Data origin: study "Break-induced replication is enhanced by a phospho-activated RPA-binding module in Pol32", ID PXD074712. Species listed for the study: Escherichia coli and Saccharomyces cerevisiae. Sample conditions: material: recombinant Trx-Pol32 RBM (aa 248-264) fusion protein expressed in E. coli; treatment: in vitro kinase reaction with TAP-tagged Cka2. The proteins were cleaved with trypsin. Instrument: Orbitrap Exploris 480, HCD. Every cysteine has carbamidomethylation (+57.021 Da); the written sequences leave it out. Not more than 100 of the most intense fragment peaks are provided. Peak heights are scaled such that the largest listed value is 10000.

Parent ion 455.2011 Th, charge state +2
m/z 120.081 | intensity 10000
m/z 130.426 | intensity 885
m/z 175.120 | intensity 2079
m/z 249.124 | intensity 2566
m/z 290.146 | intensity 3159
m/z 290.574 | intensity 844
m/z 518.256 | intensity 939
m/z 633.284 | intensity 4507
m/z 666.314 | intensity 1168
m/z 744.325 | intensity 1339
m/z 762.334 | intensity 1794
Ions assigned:
ion	m/z
immonium F	120.081
y5	633.284
y2	290.146
a2	249.124
y1	175.120
y6	762.334
y6-H2O	744.325
y4	518.256
Likeliest peptide: FEDLDDR
Match confidence: confident
Next best: nothing close
PTMs: none
Monoisotopic mass: 908.3876 Da
Matched intensity: 90%
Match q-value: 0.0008
Protein's organism: Escherichia coli
Observed mass: 908.388 Da
Residues whose order the peaks leave open: L4-D5